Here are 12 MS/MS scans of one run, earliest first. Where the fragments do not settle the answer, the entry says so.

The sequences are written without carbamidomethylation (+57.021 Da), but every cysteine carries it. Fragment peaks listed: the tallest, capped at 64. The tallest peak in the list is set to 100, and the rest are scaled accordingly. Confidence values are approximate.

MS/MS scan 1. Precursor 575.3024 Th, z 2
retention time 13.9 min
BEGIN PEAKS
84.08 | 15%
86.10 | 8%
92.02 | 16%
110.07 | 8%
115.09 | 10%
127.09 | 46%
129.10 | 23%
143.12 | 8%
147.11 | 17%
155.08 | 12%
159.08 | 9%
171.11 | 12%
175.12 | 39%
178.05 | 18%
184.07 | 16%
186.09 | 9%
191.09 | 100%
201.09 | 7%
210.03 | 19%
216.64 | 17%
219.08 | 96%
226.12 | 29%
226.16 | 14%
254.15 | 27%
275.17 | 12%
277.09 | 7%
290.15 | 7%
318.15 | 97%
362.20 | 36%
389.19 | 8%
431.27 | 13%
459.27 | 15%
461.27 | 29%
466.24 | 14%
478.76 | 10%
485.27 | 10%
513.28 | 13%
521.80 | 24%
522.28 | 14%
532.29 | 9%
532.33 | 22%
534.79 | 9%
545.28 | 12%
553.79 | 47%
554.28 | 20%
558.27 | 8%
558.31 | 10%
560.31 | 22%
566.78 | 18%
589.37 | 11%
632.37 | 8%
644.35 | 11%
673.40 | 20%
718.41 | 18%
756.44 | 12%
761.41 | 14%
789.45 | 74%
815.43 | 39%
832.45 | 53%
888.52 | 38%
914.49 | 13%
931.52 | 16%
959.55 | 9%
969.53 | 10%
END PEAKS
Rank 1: M[Oxidation]AVAEK[Carbamyl]VSGAK (prob. 0.90)
Modifications: oxidation on M1 and carbamylation on K6
Species: Candidatus Nitrospira
Order not shown by the fragments: M1-A2, G9-A10
Fragment assignments:
147.11 y_1
275.17 y_3
362.20 y_4
461.27 y_5
632.37 y_6
761.41 y_7
832.45 y_8
931.52 y_9
219.08 b_2
318.15 b_3
389.19 b_4
129.10 y_1-H2O
815.43 y_8-NH3
914.49 y_9-NH3
155.08 b_2-CH4SO
254.15 b_3-CH4SO
191.09 a_2
290.15 a_3
84.08 imm. K-NH3

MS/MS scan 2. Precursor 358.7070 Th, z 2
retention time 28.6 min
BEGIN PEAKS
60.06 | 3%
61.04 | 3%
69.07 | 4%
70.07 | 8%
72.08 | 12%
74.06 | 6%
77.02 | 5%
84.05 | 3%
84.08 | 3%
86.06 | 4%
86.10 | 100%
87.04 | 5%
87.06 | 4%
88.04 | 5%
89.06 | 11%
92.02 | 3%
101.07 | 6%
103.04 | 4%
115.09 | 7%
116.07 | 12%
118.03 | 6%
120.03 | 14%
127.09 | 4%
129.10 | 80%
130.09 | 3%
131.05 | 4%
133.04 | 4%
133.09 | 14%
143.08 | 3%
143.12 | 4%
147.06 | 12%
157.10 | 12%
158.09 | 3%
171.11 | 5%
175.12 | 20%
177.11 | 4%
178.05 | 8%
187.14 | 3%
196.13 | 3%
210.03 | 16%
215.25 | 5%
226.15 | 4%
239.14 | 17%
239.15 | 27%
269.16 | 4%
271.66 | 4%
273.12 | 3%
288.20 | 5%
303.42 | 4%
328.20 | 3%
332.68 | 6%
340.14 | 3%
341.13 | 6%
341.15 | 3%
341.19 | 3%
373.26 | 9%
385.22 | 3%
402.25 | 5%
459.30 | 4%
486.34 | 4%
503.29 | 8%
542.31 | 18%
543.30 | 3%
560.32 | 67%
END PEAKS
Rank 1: no confident match

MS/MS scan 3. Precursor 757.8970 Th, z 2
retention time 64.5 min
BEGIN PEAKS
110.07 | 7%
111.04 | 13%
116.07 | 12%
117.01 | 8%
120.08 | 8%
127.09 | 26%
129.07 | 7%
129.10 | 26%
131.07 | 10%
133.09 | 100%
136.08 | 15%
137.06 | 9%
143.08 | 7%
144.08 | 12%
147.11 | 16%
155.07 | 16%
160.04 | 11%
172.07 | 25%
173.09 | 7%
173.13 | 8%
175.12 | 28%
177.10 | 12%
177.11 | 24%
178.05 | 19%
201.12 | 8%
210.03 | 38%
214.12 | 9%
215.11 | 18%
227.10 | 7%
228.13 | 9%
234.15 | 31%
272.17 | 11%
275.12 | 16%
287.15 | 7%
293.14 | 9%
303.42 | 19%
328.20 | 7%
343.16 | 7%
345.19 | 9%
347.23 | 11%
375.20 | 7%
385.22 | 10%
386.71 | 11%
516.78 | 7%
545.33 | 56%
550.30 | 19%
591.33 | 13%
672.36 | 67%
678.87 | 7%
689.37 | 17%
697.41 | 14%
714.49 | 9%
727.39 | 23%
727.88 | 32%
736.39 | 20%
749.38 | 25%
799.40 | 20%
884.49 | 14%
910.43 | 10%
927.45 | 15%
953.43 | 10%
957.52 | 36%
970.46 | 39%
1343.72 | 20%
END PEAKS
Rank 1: [Carbamyl]-QPETSRLDPTLSK (prob. 0.40)
Fragment assignments:
147.11 y_1
234.15 y_2
347.23 y_3
545.33 y_5
1343.72 y_12
672.36 y_12^2
172.07 b_1
970.46 b_8
129.10 y_1-H2O
953.43 b_8-NH3
144.08 a_1
749.38 p-NH3^2
345.19 TSR internal
385.22 RLD internal

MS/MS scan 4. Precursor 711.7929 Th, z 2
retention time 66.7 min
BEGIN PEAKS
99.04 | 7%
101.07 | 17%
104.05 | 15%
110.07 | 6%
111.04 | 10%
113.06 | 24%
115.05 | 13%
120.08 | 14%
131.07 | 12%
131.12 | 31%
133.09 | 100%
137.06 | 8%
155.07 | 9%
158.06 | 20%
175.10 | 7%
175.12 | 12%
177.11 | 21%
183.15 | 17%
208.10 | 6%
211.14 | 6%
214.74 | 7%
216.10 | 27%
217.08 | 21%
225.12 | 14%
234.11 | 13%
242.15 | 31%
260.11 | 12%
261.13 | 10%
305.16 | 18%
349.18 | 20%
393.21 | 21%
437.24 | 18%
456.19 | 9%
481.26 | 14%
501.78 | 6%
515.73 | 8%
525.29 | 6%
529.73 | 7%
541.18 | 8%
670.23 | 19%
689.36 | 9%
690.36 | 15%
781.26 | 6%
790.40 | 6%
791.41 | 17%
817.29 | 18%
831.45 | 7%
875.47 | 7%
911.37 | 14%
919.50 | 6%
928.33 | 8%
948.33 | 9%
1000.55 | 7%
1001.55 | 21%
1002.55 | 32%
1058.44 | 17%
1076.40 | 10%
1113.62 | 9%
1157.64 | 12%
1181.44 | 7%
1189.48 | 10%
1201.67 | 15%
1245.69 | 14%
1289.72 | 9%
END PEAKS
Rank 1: LQCDQHEFMQS (prob. 0.55)
Fragment assignments:
234.11 y_2
1181.44 y_9
242.15 b_2
911.37 b_7
456.19 b_7^2
1058.44 b_8
529.73 b_8^2
1189.48 b_9
216.10 y_2-H2O
217.08 y_2-NH3
225.12 b_2-NH3
541.18 CDQH internal
101.07 imm. Q
104.05 imm. M
110.07 imm. H
120.08 imm. F

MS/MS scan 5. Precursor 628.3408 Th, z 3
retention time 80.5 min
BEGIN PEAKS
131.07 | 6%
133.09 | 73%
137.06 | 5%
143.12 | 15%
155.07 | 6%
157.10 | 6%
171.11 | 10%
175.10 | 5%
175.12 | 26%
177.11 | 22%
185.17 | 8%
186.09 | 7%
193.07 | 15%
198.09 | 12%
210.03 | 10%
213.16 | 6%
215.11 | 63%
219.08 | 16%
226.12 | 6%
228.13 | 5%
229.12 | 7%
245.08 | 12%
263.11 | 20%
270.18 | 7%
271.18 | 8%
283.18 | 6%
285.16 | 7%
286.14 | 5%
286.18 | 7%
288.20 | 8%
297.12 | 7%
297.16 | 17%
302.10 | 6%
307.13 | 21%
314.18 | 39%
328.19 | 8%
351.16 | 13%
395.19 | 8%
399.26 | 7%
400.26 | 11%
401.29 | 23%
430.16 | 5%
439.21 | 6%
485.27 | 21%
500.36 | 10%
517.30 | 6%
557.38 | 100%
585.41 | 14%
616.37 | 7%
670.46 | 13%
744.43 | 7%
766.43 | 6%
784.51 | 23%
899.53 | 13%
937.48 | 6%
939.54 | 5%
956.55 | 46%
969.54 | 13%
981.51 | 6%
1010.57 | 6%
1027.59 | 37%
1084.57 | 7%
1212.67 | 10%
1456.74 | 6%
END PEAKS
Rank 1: VEWGRAVDPQQVADALK selected as M+1 (prob. 0.65)
Fragment assignments:
517.30 y_5
616.37 y_6
744.43 y_7
969.54 y_9
485.27 y_9^2
1084.57 y_10
229.12 b_2

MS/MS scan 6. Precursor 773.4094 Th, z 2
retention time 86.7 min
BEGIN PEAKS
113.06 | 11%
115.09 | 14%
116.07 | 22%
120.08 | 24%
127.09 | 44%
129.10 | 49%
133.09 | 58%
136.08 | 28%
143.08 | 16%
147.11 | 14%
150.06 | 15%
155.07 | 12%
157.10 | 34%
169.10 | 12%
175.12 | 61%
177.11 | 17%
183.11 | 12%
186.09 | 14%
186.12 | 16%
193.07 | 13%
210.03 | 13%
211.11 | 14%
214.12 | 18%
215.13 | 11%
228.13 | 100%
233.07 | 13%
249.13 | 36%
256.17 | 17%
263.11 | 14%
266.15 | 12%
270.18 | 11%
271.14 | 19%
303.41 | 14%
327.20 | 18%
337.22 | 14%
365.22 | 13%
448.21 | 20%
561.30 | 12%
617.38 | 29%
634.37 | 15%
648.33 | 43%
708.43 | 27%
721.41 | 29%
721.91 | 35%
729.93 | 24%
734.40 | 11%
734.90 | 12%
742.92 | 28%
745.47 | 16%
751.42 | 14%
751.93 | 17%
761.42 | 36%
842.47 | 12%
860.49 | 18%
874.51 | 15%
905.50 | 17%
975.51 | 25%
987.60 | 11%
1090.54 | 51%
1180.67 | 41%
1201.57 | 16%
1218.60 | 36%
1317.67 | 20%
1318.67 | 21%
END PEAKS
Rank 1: INVQDDVLSISGER selected as M+1 (prob. 0.90)
Modifications: none
Species: Candidatus Nitrospira
Order not shown by the fragments: I1-N2, S11-E13
Fragment assignments:
175.12 y_1
448.21 y_4
561.30 y_5
648.33 y_6
761.42 y_7
860.49 y_8
975.51 y_9
1090.54 y_10
1218.60 y_11
1317.67 y_12
228.13 b_2
327.20 b_3
842.47 y_8-H2O
1201.57 y_11-NH3
211.11 b_2-NH3
1318.67 y_12 M+1

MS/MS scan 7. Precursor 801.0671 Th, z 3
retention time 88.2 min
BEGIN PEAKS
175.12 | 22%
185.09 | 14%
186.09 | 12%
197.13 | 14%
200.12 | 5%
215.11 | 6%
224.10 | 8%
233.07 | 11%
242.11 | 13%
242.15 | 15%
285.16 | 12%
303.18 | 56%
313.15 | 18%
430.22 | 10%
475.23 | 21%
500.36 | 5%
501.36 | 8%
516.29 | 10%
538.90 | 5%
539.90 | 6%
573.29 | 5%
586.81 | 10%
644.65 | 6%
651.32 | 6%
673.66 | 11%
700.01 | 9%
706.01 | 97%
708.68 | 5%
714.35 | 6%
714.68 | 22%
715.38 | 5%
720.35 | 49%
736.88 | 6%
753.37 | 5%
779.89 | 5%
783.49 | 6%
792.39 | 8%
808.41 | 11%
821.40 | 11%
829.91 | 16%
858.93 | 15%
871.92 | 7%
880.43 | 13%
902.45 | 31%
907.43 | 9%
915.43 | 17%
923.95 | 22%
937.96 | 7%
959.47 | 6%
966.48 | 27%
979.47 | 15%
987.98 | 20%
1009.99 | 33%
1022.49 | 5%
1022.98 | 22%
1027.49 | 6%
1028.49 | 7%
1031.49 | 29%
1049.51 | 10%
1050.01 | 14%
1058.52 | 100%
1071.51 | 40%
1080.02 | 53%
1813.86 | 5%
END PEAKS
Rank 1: not identified

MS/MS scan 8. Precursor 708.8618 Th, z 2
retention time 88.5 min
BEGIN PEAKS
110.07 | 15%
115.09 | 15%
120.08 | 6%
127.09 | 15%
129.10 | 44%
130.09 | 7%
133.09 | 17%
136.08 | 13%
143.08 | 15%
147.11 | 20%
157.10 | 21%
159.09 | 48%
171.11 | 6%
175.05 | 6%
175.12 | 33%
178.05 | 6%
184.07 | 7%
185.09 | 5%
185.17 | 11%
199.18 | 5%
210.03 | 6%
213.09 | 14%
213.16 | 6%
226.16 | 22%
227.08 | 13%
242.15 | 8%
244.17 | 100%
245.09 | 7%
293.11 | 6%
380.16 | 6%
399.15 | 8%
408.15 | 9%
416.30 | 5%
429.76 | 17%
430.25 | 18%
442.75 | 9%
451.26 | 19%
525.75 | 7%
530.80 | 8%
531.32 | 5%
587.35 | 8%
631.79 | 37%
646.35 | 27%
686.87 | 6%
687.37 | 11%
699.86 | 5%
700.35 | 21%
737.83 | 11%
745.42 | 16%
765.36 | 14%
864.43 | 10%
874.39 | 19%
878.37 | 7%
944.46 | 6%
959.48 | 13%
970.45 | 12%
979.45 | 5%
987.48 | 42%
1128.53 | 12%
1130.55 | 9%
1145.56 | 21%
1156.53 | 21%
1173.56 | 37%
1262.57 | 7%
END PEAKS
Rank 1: unassigned

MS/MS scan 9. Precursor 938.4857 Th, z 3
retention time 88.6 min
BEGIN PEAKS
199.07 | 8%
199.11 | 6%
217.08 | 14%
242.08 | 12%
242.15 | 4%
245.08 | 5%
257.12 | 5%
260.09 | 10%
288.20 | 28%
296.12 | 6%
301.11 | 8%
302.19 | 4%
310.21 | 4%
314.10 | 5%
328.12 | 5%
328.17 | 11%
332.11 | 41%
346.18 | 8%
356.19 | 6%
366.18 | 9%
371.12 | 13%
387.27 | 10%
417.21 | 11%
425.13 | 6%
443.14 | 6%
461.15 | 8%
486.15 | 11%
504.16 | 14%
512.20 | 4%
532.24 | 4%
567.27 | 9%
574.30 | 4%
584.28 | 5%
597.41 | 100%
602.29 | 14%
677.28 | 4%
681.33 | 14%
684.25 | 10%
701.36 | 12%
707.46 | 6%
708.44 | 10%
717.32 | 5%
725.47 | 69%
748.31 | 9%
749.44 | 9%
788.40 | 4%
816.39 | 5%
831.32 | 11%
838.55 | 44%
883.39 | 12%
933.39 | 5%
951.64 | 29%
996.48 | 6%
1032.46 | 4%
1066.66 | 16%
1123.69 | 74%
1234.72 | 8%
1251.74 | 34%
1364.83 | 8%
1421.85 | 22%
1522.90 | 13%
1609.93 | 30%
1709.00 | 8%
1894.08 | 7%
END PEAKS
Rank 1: [Carbamyl]-ESEDPTFAGGAVSTGLQGDLIQPLVIR (prob. 0.80)
Fragment assignments:
288.20 y_2
387.27 y_3
597.41 y_5
725.47 y_6
838.55 y_7
951.64 y_8
1066.66 y_9
1123.69 y_10
1251.74 y_11
1364.83 y_12
1421.85 y_13
1522.90 y_14
1609.93 y_15
1709.00 y_16
1894.08 y_19
260.09 b_2
504.16 b_4
708.44 y_6-NH3
1234.72 y_11-NH3
242.08 b_2-H2O
371.12 b_3-H2O
486.15 b_4-H2O
684.25 b_6-H2O
831.32 b_7-H2O
199.07 SE-H2O internal
199.11 PT internal
217.08 SE internal
242.15 LQ internal
245.08 ED internal
257.12 AGGA internal
301.11 QGD internal
310.21 PLV internal
314.10 SED-H2O internal
328.17 PTF-H2O internal
332.11 SED internal
346.18 PTF internal
356.19 GLQG internal
417.21 PTFA internal

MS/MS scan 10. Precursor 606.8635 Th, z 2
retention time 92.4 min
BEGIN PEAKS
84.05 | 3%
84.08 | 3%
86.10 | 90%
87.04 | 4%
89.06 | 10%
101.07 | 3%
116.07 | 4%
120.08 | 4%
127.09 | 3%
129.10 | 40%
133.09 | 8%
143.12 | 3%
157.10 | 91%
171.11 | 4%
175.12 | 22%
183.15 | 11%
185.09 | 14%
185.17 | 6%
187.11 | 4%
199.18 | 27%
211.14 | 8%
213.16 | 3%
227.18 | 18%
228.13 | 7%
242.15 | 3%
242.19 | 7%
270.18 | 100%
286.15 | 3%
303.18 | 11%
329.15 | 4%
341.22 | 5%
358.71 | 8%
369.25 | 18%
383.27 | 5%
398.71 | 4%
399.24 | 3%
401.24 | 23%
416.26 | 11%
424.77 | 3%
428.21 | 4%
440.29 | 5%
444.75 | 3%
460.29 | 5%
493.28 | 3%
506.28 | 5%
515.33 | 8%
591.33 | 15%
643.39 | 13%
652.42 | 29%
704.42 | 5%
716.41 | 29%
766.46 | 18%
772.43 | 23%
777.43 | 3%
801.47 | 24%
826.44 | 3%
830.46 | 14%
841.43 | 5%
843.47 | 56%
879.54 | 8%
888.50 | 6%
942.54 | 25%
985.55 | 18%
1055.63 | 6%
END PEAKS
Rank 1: [Carbamyl]-IILNPILM[Oxidation]AR (prob. 0.75)
Fragment assignments:
175.12 y_1
506.28 y_4
716.41 y_6
358.71 y_6^2
830.46 y_7
157.10 b_1
270.18 b_2
383.27 b_3
652.42 y_6-CH4SO
766.46 y_7-CH4SO
879.54 y_8-CH4SO
129.10 a_1
242.19 a_2
183.15 PI-CO internal
211.14 PI internal
228.13 LN internal
341.22 ILN internal
86.10 imm. L/I
Further peaks fit a co-eluting peptide: LLPSPIMATLR (2+), giving b_2 227.18, y_4 460.29, y_5 591.33, y_6 704.42, y_7 801.47, y_8 888.50, y_9 985.55

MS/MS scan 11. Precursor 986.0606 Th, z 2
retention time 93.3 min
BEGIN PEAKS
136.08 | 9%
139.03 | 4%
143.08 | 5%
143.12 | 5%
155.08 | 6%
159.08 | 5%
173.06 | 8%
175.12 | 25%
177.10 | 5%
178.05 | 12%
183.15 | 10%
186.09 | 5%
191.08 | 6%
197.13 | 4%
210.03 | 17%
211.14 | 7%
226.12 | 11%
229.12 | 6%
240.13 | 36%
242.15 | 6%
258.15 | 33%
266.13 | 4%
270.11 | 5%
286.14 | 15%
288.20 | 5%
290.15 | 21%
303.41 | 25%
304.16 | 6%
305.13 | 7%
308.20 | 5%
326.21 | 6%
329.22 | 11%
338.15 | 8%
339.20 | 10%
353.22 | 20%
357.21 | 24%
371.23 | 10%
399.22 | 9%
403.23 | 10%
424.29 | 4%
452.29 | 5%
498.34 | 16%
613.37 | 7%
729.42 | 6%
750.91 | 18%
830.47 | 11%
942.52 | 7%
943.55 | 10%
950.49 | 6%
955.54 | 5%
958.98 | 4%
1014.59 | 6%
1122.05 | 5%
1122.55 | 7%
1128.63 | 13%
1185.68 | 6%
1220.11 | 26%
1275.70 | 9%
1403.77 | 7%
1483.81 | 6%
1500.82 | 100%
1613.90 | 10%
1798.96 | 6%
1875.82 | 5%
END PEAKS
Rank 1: GTVVLPGAFNALTALQIER selected as M+1 (prob. 0.99)
Modifications: none
Species: Candidatus Nitrospira
Order not shown by the fragments: G1-T2, G7-A8, A14-I17
Fragment assignments:
175.12 y_1
304.16 y_2
729.42 y_6
830.47 y_7
943.55 y_8
1014.59 y_9
1128.63 y_10
1275.70 y_11
1403.77 y_13
1500.82 y_14
750.91 y_14^2
1613.90 y_15
159.08 b_2
258.15 b_3
357.21 b_4
1483.81 y_14-NH3
240.13 b_3-H2O
339.20 b_4-H2O
452.29 b_5-H2O
329.22 a_4
155.08 PG internal
183.15 LP-CO internal
186.09 NA internal
211.14 LP internal
226.12 PGA internal
242.15 LQ internal

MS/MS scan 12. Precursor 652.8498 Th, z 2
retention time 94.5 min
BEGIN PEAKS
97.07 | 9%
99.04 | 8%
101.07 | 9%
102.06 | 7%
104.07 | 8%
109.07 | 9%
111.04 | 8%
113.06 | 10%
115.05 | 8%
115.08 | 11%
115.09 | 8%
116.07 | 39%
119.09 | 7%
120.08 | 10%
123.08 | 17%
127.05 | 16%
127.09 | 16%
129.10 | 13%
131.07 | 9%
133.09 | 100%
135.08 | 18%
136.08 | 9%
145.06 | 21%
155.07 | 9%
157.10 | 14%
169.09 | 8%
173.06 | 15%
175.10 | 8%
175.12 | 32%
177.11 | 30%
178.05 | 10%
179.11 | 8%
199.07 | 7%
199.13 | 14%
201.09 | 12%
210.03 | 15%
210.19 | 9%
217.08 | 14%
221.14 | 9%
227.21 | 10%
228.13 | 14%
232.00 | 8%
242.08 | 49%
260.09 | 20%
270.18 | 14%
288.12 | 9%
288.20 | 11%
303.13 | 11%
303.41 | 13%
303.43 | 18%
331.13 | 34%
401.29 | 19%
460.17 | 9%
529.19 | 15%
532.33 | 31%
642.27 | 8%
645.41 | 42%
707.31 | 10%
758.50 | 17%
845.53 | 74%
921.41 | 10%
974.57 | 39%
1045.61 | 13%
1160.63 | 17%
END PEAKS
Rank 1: [Carbamyl]-TDAESLLMLLR (prob. 0.90)
Modifications: carbamylation on the N-terminus
Species: Candidatus Nitrospira
Order not shown by the fragments: none
Fragment assignments:
175.12 y_1
288.20 y_2
401.29 y_3
532.33 y_4
645.41 y_5
758.50 y_6
845.53 y_7
974.57 y_8
1045.61 y_9
1160.63 y_10
145.06 b_1
260.09 b_2
331.13 b_3
460.17 b_4
242.08 b_2-H2O
529.19 b_5-H2O
642.27 b_6-H2O
303.13 a_3
199.07 ES-H2O internal
201.09 AE internal
217.08 ES internal
288.12 AES internal
102.06 imm. E

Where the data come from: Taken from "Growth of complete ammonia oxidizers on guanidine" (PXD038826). The sample derives from Candidatus Nitrospira inopinata. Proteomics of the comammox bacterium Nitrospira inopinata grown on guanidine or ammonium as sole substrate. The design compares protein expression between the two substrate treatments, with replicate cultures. Proteolysis: trypsin. Note that the data were acquired on Q Exactive HF with HCD fragmentation.